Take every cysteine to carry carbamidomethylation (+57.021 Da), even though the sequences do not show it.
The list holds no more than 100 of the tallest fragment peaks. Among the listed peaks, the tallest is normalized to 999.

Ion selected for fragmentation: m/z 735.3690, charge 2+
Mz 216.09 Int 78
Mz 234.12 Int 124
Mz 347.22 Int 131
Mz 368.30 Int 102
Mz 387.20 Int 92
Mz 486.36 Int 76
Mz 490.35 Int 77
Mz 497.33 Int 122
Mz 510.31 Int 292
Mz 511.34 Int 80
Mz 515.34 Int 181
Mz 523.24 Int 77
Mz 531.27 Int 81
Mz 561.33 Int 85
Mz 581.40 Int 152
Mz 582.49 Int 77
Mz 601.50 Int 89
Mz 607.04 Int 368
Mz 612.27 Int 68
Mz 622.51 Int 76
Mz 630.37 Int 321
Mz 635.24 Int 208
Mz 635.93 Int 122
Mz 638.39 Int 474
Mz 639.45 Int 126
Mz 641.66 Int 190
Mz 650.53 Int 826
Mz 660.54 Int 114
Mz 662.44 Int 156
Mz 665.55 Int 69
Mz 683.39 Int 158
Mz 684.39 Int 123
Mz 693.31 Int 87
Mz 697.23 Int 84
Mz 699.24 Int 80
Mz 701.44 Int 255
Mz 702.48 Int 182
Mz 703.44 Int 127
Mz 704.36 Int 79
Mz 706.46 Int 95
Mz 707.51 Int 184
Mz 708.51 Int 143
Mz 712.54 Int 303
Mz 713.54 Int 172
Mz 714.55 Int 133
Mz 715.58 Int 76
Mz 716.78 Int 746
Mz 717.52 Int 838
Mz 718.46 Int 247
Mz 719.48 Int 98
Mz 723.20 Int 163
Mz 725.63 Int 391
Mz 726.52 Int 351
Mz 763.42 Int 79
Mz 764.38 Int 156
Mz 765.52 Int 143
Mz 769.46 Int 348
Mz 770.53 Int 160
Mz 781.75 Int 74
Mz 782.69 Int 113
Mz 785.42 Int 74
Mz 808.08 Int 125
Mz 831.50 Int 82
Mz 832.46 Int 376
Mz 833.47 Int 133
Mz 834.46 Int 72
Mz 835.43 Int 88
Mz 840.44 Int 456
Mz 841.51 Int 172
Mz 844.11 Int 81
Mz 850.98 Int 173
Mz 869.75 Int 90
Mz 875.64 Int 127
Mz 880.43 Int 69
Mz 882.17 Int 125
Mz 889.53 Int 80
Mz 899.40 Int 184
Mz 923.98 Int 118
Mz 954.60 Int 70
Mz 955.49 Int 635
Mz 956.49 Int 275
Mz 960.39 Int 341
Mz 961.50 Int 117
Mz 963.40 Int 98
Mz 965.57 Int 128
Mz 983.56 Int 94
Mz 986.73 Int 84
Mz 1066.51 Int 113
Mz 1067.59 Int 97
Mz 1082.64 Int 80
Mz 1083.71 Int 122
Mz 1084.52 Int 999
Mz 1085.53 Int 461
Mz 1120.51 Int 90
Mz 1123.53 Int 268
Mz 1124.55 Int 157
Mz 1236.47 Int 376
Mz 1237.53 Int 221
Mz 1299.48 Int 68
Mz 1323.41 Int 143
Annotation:
- y10, 1084.52
- y12++, 650.53
- y9, 955.49
- y6, 638.39
- y10 13C, 1085.53
- y8, 840.44
- b8, 832.46
- y11++, 607.04
- y7, 769.46
- b10, 960.39
- b6, 630.37
- y4, 510.31
- y9 13C, 956.49
- b11, 1123.53
- b7, 701.44
- b5, 515.34
- y8 13C, 841.51
- y7 13C, 770.53
- b7-H2O, 683.39
- b11 13C, 1124.55
- y5, 581.40
- b8 13C, 833.47
- y3, 347.22
- y6 13C, 639.45
- y2, 234.12
- b5-H2O, 497.33
- b10 13C, 961.50
- y10-H2O, 1066.51
- b4-H2O, 368.30
- y10-H2O 13C, 1067.59
- y4 13C, 511.34
- b9, 889.53
- y2-H2O, 216.09
- y5 13C, 582.49
- b6-H2O, 612.27
Proposed sequence: GLSKEDAMGAYISK
Match confidence: near certain, 99%
Theoretical neutral mass: 1468.7232 Da | Precursor error: +0.2 ppm | Intensity explained: 48% | Backbone bonds with an ion: 11 of 13 | Organism: Rattus norvegicus | Neutral mass: 1468.723 Da | Residues the ladder does not order: G1-L2, S13-K14

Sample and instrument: Taxonomy: Rattus norvegicus. Experimental condition: strain: Brown Norway; material: retina. The sample was digested using trypsin. These spectra were measured on LTQ Orbitrap Velos. Fragment masses are of low resolution, good to about 0.5 m/z.